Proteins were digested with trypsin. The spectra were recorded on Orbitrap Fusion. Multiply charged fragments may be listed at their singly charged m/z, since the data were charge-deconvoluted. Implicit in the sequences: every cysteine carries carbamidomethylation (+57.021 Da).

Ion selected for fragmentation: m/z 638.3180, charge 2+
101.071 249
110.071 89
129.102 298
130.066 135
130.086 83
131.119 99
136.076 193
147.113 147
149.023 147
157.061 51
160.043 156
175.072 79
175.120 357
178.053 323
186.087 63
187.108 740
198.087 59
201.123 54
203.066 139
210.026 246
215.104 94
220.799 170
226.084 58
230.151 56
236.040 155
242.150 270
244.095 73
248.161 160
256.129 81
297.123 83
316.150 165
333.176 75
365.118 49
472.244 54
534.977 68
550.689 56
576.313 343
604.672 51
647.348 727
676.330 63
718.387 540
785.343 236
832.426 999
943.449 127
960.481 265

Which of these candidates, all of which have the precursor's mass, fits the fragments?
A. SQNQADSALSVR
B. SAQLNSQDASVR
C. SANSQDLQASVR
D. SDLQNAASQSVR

D, sequence SDLQNAASQSVR. Looking at matched b and y ions, we get 1 for A, 1 for B, 1 for C and 8 for D.

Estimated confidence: confident, 99%
Identified fragments:
832.426 → y8+
187.108 → int. SV
647.348 → y6+
718.387 → y7+
175.120 → y1+
576.313 → y5+
242.150 → int. LQ
960.481 → y9+
101.071 → imm. Q
316.150 → b3+
203.066 → b2+
943.449 → y9-NH3+
175.072 → a2+
186.087 → int. NA
472.244 → y4-NH3+